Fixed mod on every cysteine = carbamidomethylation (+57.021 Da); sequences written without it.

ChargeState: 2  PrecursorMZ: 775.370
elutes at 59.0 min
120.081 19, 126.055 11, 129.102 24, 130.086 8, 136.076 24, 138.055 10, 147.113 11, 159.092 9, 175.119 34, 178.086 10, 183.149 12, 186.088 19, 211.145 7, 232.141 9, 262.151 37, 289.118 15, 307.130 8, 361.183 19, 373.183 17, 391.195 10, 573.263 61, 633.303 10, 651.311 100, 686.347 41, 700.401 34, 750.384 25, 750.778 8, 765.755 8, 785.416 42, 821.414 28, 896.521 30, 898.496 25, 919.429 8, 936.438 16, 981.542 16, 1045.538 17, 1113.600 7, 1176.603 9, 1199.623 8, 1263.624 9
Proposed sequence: GQTSMM[Oxidation]IVLPDEGR - 98%
Modifications: oxidation on M6; Elemental formula: C63H108N18O23S2; Intensity explained: 35%; Bonds covered: 9 of 13; Protein's organism: Dicentrarchus labrax; Observed mass: 1548.725 Da; Stretches of unproven order: G1-Q2, T3-M5, P10-D11
Peak labels: 175.119: y1, 186.088: b2, 232.141: y2, 361.183: y3, 573.263: y5, 686.347: y6, 785.416: y7, 898.496: y8, 981.542: y9-64, 1045.538: y9

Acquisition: Sample: Dicentrarchus labrax. The proteins were cleaved with trypsin. Acquisition instrument: Orbitrap Exploris 480.